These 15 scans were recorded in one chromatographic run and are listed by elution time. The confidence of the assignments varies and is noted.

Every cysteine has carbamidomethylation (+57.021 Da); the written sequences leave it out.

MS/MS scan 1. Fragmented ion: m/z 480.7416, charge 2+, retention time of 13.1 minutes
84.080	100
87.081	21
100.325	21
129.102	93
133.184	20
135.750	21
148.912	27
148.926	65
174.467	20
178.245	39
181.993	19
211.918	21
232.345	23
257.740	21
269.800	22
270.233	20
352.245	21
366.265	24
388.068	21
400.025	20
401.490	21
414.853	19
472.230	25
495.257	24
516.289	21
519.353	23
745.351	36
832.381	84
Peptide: KSYSNSFK
ID confidence: good
Peak labels:
ion	m/z
y4	495.257
y6	745.351
y7	832.381
y1-H2O	129.102
precursor-NH3²⁺	472.230
imm(K-NH3)	84.080

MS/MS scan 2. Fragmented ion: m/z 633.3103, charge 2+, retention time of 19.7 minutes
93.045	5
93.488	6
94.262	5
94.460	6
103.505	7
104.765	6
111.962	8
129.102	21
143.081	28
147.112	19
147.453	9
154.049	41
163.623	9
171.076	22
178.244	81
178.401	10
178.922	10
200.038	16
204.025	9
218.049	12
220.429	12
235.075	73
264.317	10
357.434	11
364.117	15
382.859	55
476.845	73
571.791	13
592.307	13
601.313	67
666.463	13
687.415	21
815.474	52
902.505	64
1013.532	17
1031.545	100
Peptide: SM(+15.99)ESGANANLKK
ID confidence: good
Peak labels:
ion	m/z
y1	147.112
y6	687.415
y8	815.474
y9	902.505
y10	1031.545
b2	235.075
b3	364.117
y1-H2O	129.102
y10-H2O	1013.532
b2-CH4SO	171.076
precursor-CH4SO²⁺	601.313

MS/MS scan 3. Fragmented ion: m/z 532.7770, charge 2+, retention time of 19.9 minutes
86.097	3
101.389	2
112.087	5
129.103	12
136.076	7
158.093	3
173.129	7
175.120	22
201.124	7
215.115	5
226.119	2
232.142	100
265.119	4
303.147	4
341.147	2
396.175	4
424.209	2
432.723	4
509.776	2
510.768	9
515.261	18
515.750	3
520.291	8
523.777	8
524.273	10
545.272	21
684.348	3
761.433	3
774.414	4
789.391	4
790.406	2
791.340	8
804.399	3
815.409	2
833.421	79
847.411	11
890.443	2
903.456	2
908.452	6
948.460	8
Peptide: VTYRPTDGR
ID confidence: firm
Peak labels:
ion	m/z
y1	175.120
y2	232.142
y5	545.272
y7²⁺	432.723
b2	201.124
b4	520.291
b7	833.421
b8	890.443
y1-NH3	158.093
y2-NH3	215.115
y6-NH3	684.348
y7-NH3	847.411
y7-NH3²⁺	424.209
y8-NH3	948.460
b7-H2O	815.409
a2	173.129
precursor-H2O²⁺	523.777
precursor-NH3²⁺	524.273
int TY	265.119
imm(R-NH3)	112.087
imm(Y)	136.076

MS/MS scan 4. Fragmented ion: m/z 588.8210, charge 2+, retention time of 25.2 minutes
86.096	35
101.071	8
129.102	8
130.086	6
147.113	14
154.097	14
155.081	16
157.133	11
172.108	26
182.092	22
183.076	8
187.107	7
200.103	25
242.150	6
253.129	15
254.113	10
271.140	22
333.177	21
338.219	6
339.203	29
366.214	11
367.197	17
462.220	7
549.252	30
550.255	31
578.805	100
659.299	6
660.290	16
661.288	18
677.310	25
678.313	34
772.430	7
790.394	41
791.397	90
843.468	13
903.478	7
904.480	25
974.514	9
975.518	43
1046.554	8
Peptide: GYIATVRPDGK
ID confidence: good
Peak labels:
ion	m/z
y1	147.113
y7	772.430
y8	843.468
y1-H2O	129.102
y1-NH3	130.086
y2-NH3	187.107
imm(L/I)	86.096
Further peaks fit a co-eluting peptide: QAAILQSEGEK (2+), giving b2 200.103, b3 271.140, y3 333.177, y4 462.220, y5 549.252, y6 677.310, y7 790.394, y8 903.478, y9 974.514

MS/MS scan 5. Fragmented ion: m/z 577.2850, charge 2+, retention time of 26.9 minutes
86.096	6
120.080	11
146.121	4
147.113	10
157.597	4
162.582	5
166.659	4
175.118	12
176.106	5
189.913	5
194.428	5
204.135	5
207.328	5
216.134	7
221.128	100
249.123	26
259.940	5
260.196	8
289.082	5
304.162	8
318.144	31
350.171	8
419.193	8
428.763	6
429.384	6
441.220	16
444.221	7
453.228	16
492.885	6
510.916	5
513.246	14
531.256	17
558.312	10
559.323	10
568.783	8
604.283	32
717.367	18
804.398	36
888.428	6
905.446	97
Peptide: TFTSLYHER
ID confidence: firm
Peak labels:
ion	m/z
y1	175.118
y2	304.162
y3	441.220
y4	604.283
y5	717.367
y6	804.398
y7	905.446
y7²⁺	453.228
b2	249.123
b3	350.171
y7-NH3	888.428
y7-H2O²⁺	444.221
b4-H2O	419.193
a2	221.128
imm(L/I)	86.096
imm(F)	120.080

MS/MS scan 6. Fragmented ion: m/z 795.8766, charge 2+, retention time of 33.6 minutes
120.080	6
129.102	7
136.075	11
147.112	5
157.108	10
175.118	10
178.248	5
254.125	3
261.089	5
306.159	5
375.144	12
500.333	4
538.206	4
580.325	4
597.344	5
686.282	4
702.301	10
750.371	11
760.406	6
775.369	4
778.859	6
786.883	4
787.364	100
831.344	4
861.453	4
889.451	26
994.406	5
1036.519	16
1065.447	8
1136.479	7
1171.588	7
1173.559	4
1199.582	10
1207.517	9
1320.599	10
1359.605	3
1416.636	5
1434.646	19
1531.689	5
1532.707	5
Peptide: RNLAAAYEFYCGR
ID confidence: firm
Peak labels:
ion	m/z
y1	175.118
y5	702.301
y6	831.344
y7	994.406
y8	1065.447
y9	1136.479
y10	1207.517
y11	1320.599
y12	1434.646
b6	597.344
b7	760.406
b8	889.451
b9	1036.519
b10	1199.582
b11	1359.605
b12	1416.636
y1-H2O	157.108
y3-NH3	375.144
y4-NH3	538.206
b2-NH3	254.125
b6-NH3	580.325
a8	861.453
a10	1171.588
precursor-NH3²⁺	787.364
imm(F)	120.080
imm(Y)	136.075

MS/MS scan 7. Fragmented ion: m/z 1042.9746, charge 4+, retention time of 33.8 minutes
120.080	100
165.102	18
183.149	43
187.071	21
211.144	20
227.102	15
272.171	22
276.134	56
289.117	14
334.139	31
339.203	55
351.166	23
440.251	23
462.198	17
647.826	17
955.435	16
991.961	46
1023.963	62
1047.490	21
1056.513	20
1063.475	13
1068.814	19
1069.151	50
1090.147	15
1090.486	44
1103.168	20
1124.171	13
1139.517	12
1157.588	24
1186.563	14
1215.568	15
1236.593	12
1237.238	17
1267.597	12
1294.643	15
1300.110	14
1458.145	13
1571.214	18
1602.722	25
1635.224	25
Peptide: DAFQPIQTPEEGEEYM(+15.99)LKPM(+15.99)NCPHHCEIFAHKPR
ID confidence: tentative
Peak labels:
ion	m/z
y2	272.171
y9	1157.588
y10	1294.643
y10²⁺	647.826
y16²⁺	1023.963
y26³⁺	1090.147
b2	187.071
b3	334.139
b4	462.198
y16-CH4SO²⁺	991.961
int QPI	339.203
int PIQT	440.251
imm(F)	120.080
y26³⁺ isotope	1090.486

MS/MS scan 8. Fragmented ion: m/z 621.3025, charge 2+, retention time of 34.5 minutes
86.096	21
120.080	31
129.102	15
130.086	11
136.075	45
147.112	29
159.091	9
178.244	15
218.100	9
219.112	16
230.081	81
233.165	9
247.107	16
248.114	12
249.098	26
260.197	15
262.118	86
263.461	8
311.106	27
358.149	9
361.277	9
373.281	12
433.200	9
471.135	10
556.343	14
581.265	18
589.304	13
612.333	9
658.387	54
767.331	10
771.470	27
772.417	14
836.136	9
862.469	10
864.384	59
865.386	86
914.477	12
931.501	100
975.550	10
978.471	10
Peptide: YM(+15.99)CLGNNLLK
ID confidence: firm
Peak labels:
ion	m/z
y1	147.112
y2	260.197
y3	373.281
y6	658.387
y7	771.470
y8	931.501
b2	311.106
b3	471.135
y1-H2O	129.102
y1-NH3	130.086
y8-NH3	914.477
b2-CH4SO	247.107
precursor-CH4SO²⁺	589.304
imm(L/I)	86.096
imm(Y)	136.075

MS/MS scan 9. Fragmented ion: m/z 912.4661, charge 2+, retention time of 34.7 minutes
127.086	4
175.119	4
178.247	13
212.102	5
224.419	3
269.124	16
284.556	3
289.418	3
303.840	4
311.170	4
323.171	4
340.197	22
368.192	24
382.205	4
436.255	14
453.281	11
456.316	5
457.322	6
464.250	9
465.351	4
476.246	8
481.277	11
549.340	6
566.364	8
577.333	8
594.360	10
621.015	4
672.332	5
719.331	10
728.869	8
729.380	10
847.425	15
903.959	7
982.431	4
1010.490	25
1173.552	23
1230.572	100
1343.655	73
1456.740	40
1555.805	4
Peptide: GPNVLLGYYKNEEATR
ID confidence: firm
Peak labels:
ion	m/z
y1	175.119
y4	476.246
y6	719.331
y7	847.425
y8	1010.490
y9	1173.552
y10	1230.572
y11	1343.655
y11²⁺	672.332
y12	1456.740
y12²⁺	728.869
y13	1555.805
b3	269.124
b4	368.192
b5	481.277
b6	594.360
b5-NH3	464.250
b6-NH3	577.333
a2	127.086
a4	340.197
a5	453.281
a6	566.364
precursor-NH3²⁺	903.959
int PN	212.102
int PNV	311.170

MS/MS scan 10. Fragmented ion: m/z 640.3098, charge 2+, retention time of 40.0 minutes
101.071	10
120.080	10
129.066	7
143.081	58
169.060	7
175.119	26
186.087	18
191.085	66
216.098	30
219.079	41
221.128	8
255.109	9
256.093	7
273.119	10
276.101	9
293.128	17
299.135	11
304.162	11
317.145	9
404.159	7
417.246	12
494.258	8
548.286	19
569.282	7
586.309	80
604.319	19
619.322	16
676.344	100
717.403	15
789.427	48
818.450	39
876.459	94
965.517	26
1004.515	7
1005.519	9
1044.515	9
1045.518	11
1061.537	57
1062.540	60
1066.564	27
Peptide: SMGQSLGAMLER
ID confidence: firm
Peak labels:
ion	m/z
y1	175.119
y2	304.162
y3	417.246
y4	548.286
y5	619.322
y6	676.344
y7	789.427
y8	876.459
y9	1004.515
y10	1061.537
b2	219.079
b3	276.101
b4	404.159
y10-NH3	1044.515
a2	191.085
int GA	129.066
int GQ	186.087
int QS	216.098
int GQS-H2O	255.109
int GQS	273.119
imm(Q)	101.071
y10-NH3 isotope	1045.518
y10 isotope	1062.540

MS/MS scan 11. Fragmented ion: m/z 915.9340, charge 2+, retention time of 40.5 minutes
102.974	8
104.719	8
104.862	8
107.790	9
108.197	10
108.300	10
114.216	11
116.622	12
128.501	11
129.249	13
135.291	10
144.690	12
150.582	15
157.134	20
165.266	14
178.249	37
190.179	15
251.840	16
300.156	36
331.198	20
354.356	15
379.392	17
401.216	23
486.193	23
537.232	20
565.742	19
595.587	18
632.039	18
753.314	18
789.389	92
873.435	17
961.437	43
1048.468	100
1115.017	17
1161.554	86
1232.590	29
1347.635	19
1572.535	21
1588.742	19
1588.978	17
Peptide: AIDANNALSGDGPFSPER
ID confidence: good
Peak labels:
ion	m/z
y3	401.216
y7	789.389
y9	961.437
y10	1048.468
y11	1161.554
y12	1232.590
b3	300.156
a2	157.134

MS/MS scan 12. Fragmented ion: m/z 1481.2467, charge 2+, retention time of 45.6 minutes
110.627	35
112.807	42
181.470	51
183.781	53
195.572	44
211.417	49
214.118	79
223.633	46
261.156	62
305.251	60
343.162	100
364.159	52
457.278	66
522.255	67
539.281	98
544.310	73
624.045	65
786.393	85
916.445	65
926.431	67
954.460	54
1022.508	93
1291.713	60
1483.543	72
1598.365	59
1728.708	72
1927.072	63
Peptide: NVELTVFDGPCPAGNVGVQVNHLSPVNK
ID confidence: good
Peak labels:
ion	m/z
y2	261.156
y4	457.278
y5	544.310
y12	1291.713
b2	214.118
b3	343.162
b5-H2O	539.281

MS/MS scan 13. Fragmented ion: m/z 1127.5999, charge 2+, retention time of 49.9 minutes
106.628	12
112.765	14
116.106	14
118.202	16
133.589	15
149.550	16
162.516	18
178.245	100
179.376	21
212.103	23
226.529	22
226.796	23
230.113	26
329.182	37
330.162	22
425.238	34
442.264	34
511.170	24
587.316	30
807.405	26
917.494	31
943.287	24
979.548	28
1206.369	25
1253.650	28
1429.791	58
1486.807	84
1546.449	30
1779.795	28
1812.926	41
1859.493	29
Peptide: QTVLYYGPSSLKDIDNLLSK
ID confidence: good
Peak labels:
ion	m/z
y8	917.494
y13	1429.791
y14	1486.807
y16	1812.926
b2	230.113
b3	329.182
b4	442.264
b2-H2O	212.103
b4-NH3	425.238
b5-H2O	587.316
b7-H2O	807.405

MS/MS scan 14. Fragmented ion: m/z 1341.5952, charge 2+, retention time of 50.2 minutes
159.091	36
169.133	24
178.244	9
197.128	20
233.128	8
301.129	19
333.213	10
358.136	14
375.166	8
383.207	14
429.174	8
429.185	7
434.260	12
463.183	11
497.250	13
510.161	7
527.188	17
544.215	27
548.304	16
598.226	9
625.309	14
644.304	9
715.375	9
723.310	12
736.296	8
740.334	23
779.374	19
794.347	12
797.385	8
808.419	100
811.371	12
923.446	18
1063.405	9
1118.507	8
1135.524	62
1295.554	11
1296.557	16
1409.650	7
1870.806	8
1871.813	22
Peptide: AVWNQDAPYNDLCPDDPYNTSVK
ID confidence: good
Peak labels:
ion	m/z
y3	333.213
y4	434.260
y5	548.304
y7	808.419
y8	923.446
y10	1135.524
y11	1295.554
y10-NH3	1118.507
int WN	301.129
int NQD	358.136
int PYN	375.166
int NQDA	429.174
int WNQ	429.185
int WNQD	544.215
imm(W)	159.091
y11 isotope	1296.557

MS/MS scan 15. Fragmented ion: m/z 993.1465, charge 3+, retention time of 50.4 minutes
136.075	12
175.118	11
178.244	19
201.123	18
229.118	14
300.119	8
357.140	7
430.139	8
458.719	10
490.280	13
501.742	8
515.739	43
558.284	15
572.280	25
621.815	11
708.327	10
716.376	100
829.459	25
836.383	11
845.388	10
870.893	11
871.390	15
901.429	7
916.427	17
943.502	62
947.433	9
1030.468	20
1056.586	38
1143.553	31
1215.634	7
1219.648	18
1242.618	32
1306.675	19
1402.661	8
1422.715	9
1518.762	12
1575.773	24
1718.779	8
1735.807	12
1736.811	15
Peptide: DLIDNHHANLVCGPDSYLNLPEMIAR
ID confidence: firm
Peak labels:
ion	m/z
y1	175.118
y4	490.280
y6	716.376
y7	829.459
y8	943.502
y9	1056.586
y10	1219.648
y11	1306.675
y13	1518.762
y14	1575.773
y15	1735.807
b2	229.118
b6	708.327
b7	845.388
b8	916.427
b8²⁺	458.719
b9	1030.468
b9²⁺	515.739
b10	1143.553
b10²⁺	572.280
b11	1242.618
b11²⁺	621.815
b12	1402.661
b15²⁺	836.383
y15-NH3	1718.779
b16-H2O²⁺	870.893
b16-NH3²⁺	871.390
a2	201.123
int PDS	300.119
int GPDS	357.140
int CGPD	430.139
imm(Y)	136.075
y15 isotope	1736.811

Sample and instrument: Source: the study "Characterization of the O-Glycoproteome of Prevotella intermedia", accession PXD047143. Taxon: Prevotella intermedia ATCC 25611 = DSM 20706. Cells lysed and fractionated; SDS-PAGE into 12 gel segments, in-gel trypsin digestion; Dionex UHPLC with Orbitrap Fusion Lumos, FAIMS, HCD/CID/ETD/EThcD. Sample conditions: strain: ATCC 25611. The protein sample was treated with trypsin for digestion. Instrument: Orbitrap Fusion Lumos.